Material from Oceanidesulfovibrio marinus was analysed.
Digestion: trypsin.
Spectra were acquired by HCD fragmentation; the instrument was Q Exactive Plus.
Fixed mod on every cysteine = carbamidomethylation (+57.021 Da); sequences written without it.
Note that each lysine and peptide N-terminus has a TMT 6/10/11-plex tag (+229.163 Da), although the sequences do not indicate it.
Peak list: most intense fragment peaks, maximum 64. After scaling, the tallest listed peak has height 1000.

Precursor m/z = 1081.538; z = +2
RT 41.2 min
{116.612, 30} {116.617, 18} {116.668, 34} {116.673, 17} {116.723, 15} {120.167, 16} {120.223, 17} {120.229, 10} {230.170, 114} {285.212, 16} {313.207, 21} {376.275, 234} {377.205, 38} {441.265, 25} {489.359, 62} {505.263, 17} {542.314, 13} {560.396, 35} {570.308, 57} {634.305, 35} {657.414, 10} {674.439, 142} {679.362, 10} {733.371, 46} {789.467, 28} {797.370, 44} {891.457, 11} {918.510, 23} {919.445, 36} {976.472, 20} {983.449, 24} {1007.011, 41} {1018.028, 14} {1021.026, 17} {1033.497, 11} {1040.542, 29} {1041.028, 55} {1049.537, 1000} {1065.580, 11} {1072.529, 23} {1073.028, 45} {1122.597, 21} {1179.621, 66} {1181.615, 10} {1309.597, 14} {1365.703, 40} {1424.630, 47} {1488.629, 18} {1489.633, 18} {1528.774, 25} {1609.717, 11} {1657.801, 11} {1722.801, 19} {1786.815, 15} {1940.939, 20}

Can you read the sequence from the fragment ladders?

The precursor is at m/z 1081.538, its charge is 2+, and its neutral mass is 2161.061 Da.

y series (read from the C-terminus; start 19.018, water plus a proton):
y1 376.275: +357.257 = K(+229.16)
y2 489.359: +113.084 = L/I
y3 560.396: +71.037 = A
y4 674.439: +114.043 = N
y5 789.467: +115.028 = D
y6 918.510: +129.043 = E
y7 1065.580: +147.070 = F
y8 1122.597: +57.017 = G
y9 1179.621: +57.024 = G
y10 1365.703: +186.082 = W
y11 1528.774: +163.071 = Y
y12 1657.801: +129.027 = E
The whole peptide (MH+) lies 504.27 above the last y ion, matching possibly M(+15.99) + Q, after taking off the terminal +229.16

b ions read from the N-terminal end; the starting point is a proton (1.007):
b1 377.205: +376.198 = M(+15.99) with the terminal +229.16
b2 505.263: +128.058 = Q
b3 634.305: +129.042 = E
b4 797.370: +163.065 = Y
b5 983.449: +186.079 = W
b ion 1488.629: +505.180 = residues left unassigned

Record: peptide M[Oxidation]QEYWGGFEDNAIK, matched; mass 2161.056 Da, calculated. The ladders do not distinguish L from I.

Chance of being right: 0.99
Fragment annotation: p-CH4SO(2+) at 1049.54; y1 at 376.28; y4 at 674.44; cleaved tag at 230.17; y9 at 1179.62; y2 at 489.36; b3-CH4SO at 570.31; b10-CH4SO at 1424.63; b4-CH4SO at 733.37; p-NH3(2+) at 1073.03; b4 at 797.37; y10 at 1365.70; b1 at 377.21; b5-CH4SO at 919.45; y3 at 560.40; b3 at 634.31; y5 at 789.47; y11 at 1528.77; b2-CH4SO at 441.27; b5 at 983.45; p-H2O(2+) at 1072.53; y6 at 918.51; y8 at 1122.60; b6-CH4SO at 976.47; b13-CH4SO at 1722.80; b10 iso1 at 1489.63; b10 at 1488.63; b2 at 505.26; b9-CH4SO at 1309.60; b12-CH4SO at 1609.72; b7-CH4SO at 1033.50; y12 at 1657.80; y7 at 1065.58; y4-NH3 at 657.41